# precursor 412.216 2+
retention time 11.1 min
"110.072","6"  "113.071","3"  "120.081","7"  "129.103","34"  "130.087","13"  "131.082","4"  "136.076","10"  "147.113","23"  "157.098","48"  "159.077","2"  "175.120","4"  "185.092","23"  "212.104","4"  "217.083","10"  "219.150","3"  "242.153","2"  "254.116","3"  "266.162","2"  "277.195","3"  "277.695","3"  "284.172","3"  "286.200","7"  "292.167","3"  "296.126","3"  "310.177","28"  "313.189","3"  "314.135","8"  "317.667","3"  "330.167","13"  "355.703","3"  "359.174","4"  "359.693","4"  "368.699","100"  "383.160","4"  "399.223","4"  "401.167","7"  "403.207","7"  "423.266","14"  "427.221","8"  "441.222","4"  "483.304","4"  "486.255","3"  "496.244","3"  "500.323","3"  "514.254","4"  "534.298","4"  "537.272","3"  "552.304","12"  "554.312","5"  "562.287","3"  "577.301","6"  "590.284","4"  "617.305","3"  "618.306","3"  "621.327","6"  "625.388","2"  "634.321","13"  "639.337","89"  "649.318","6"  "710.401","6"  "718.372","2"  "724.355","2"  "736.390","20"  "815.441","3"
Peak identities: 129.103 is y(1)-H2O, 130.087 is y(1)-NH3, 136.076 is immonium Y, 147.113 is y(1), 157.098 is a(2), 185.092 is b(2), 217.083 is SE internal, 254.116 is b(3)-H2O, 292.167 is y(2)-H2O, 296.126 is PSE-H2O internal, 310.177 is y(2), 314.135 is PSE internal, 330.167 is SEI internal, 359.693 is y(6)-H2O²⁺, 368.699 is y(6)²⁺, 383.160 is b(4)-H2O, 401.167 is b(4), 403.207 is p-H2O²⁺, 423.266 is y(3), 427.221 is PSEI internal, 486.255 is a(5), 496.244 is b(5)-H2O, 514.254 is b(5), 534.298 is y(4)-H2O, 552.304 is y(4), 590.284 is PSEIY internal, 621.327 is y(5)-H2O, 639.337 is y(5), 718.372 is y(6)-H2O, 736.390 is y(6)
Candidate: SPSEIYK 0.99
Calculated mass: 822.4123 Da
Matched intensity: 79%
Bond coverage: 6 of 6
Protein's organism: Nitratidesulfovibrio vulgaris
Measured neutral mass: 822.417 Da
Stretches of unproven order: none

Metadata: Species in the dataset: Nitratidesulfovibrio vulgaris str. Hildenborough and Methanococcus maripaludis S2. Conditions of this sample: material: whole cells; medium: CCMA medium, anaerobic, 37 °C; time: stationary phase. Digest: trypsin. Instrument = Orbitrap Exploris 480; fragmentation = HCD.